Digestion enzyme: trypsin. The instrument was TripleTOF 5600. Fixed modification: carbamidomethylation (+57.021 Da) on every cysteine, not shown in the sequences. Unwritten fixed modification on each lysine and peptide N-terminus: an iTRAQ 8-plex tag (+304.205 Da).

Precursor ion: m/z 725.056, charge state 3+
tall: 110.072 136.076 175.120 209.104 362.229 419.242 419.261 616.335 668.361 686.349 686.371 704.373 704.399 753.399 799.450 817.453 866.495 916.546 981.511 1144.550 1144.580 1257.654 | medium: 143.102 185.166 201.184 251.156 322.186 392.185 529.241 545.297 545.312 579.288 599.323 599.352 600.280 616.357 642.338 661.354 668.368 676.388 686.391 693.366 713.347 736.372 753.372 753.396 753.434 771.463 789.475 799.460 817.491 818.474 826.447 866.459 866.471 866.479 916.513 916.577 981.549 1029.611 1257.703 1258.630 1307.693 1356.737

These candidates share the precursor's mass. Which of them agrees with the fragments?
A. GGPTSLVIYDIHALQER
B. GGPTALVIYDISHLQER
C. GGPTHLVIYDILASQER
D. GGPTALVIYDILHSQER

A. b and y ion matches: 15 for A, 4 for B, 3 for C and 3 for D.

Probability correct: 0.99
Ions assigned: 110.072 immonium H | 136.076 immonium Y | 175.120 y1 | 209.104 int(HA) | 322.186 int(IHA) | 362.229 b1 | 419.261 b2 | 529.241 int(YDIH) | 545.297 y4 | 599.323 y5-NH3 | 599.352 b4-H2O | 616.335 y5 | 676.388 a5 | 686.371 b5-H2O | 704.399 b5 | 736.372 y6-NH3 | 753.399 y6 | 799.460 b6-H2O | 866.479 y7 | 916.546 b7 | 981.511 y8 | 1029.611 b8 | 1144.580 y9 | 1257.654 y10 | 1307.693 b10 | 1356.737 y11